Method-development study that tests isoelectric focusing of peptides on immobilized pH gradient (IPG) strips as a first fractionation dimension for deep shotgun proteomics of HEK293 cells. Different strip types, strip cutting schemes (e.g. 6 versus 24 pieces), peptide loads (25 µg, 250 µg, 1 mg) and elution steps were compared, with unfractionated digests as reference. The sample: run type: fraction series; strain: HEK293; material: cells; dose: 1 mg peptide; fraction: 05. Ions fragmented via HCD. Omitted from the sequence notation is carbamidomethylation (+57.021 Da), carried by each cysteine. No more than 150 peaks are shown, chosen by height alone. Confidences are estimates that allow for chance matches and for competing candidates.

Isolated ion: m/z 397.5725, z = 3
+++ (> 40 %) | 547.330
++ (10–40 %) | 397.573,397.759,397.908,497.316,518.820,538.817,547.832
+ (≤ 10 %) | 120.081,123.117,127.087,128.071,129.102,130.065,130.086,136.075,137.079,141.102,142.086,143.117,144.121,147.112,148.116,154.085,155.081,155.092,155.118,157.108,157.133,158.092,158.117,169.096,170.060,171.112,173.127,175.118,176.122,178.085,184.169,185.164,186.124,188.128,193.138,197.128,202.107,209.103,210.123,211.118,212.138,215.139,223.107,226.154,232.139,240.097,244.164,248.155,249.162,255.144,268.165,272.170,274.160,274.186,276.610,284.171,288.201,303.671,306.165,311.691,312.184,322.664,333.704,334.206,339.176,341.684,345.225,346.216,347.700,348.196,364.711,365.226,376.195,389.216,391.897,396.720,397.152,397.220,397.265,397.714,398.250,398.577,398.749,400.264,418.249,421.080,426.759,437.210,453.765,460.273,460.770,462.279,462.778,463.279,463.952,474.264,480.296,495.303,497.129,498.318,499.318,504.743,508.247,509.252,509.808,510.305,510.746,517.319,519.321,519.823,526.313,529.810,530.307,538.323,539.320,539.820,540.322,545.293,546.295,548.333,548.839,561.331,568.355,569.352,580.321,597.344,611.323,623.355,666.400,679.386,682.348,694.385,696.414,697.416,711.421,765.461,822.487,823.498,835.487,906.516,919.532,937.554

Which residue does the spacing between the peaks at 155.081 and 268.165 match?
Difference 113.084, in line with leucine or isoleucine (L/I) (residue mass 113.084).

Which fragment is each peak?
y1 +R 175.118 | y2 +P 272.170 | y3 +K 400.264 | y4 +P 497.316 | y4 2+ 249.162 | y5 +A 568.355 | y6 +Q 696.414 | y7 2+ +R 426.759 | y8 2+ +A 462.279 | y9 2+ +L 518.820 | y9 3+ 346.216 | y10 2+ +G 547.330 | b2 +PG 155.081 | b3 +L 268.165 | b5 +AR 495.303 | b5 2+ 248.155 | b6 +Q 623.355 | b6 2+ 312.184 | b7 2+ +A 347.700 | b9 2+ +PK 460.273 | y1-H2O 157.108 | y1-NH3 158.092 | y2-NH3 255.144 | y4-NH3 480.296 | y6-NH3 679.386 | y7-NH3 835.487 | y7-NH3 2+ 418.249 | y8-NH3 906.516 | y8-NH3 2+ 453.765 | y9-NH3 2+ 510.305 | y10-NH3 2+ 538.817 | b6-NH3 2+ 303.671 | a2 127.087 | parent-NH3 3+ 391.897 | parent 3+ 397.573 | internal AP-CO 141.102 | internal GL-CO 143.117 | internal AP 169.096 | internal GL 171.112 | internal PK 226.154 | internal GLAR 398.250 | internal GL-CO isotope 144.121 | y1 isotope 176.122 | parent 3+ isotope 397.908 | y8 2+ isotope 462.778 | y8 2+ 2nd isotope 463.279 | y4 isotope 498.318 | y4 2nd isotope 499.318 | y9 2+ isotope 519.321 | y9 2+ 2nd isotope 519.823 | y10-NH3 2+ isotope 539.320 | y10-NH3 2+ 2nd isotope 539.820 | y10-NH3 2+ 3rd isotope 540.322 | y10 2+ isotope 547.832 | y10 2+ 2nd isotope 548.333 | y10 2+ 3rd isotope 548.839 | y6 isotope 697.416

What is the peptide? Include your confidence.
  PGLARQAPKPR	almost certain, 99%